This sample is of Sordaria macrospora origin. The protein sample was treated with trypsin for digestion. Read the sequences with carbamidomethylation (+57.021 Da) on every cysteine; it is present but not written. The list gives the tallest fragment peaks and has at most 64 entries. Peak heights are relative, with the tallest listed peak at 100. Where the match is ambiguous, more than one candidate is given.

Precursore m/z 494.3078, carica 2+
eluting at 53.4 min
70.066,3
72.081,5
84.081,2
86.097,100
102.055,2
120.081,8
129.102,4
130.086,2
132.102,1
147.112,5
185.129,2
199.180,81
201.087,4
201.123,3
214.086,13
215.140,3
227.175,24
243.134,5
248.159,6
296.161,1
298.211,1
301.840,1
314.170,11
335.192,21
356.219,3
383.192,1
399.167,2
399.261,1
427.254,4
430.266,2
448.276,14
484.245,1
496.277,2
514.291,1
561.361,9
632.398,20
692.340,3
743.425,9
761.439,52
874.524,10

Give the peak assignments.
147.112 y1, 248.159 y2, 335.192 y3, 448.276 y4, 561.361 y5, 632.398 y6, 761.439 y7, 874.524 y8, 227.175 b2, 356.219 b3, 427.254 b4, 129.102 y1-H2O, 130.086 y1-NH3, 430.266 y4-H2O, 743.425 y7-H2O, 199.180 a2, 399.261 a4, 185.129 int AI, 201.087 int EA, 201.123 int LS, 215.140 int LE-CO, 243.134 int LE, 296.161 int LEA-H2O, 298.211 int AIL, 314.170 int LEA, 84.081 immonium K-NH3, 86.097 immonium L/I, 102.055 immonium E

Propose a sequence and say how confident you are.
#1 LLEAILSTK (prob. 0.99)

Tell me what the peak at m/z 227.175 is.
Assignment for m/z 227.175: b2, i.e. the first 2 residues (LL), charge 1+.